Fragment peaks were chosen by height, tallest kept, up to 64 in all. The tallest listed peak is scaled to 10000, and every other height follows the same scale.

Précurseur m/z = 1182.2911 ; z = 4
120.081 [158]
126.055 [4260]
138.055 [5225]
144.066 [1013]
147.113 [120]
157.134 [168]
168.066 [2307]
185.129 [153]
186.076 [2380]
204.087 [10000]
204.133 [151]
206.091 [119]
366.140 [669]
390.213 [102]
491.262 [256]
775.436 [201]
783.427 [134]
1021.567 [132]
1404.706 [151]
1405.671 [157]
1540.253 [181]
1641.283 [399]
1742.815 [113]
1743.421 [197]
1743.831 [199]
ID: no confident match
Neutral mass: 4725.135 Da

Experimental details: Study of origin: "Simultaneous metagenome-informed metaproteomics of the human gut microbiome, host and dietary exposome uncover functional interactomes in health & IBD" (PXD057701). Species in the dataset: Homo sapiens and Mus musculus. Enzymatic digestion was performed using trypsin. For these spectra the fragmentation method was HCD.